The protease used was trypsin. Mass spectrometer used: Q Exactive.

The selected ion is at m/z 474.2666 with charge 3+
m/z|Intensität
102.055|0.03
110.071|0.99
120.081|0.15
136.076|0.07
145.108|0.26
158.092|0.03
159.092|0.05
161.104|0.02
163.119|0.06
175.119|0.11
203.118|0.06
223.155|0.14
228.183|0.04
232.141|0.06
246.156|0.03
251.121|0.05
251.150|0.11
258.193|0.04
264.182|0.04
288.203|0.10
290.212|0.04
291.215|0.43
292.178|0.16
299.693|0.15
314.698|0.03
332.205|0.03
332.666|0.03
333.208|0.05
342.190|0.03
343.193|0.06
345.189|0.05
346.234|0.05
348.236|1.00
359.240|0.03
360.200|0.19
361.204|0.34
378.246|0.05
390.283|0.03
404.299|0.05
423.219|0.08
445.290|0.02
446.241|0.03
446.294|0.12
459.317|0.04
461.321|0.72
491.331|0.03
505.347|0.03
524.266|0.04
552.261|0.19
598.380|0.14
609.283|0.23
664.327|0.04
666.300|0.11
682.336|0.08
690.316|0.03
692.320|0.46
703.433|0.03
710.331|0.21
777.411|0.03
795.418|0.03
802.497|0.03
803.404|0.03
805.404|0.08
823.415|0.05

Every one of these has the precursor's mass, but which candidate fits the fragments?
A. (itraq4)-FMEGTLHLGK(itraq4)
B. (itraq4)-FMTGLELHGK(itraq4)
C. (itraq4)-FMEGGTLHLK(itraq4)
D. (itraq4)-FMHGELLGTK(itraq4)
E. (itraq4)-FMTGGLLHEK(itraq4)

It's A: (itraq4)-FMEGTLHLGK(itraq4).

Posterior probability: 0.99
Annotation: {"291.215": "y1", "348.236": "y2", "461.321": "y3", "598.380": "y4", "299.693": "y4^2", "292.178": "b1", "423.219": "b2", "552.261": "b3", "609.283": "b4", "710.331": "b5", "823.415": "b6", "692.320": "b5-H2O", "805.404": "b6-H2O", "264.182": "a1", "524.266": "a3", "682.336": "a5", "795.418": "a6", "223.155": "internal-LH-CO", "251.150": "internal-LH", "102.055": "immonium E", "110.071": "immonium H", "120.081": "immonium F", "145.108": "whole tag"}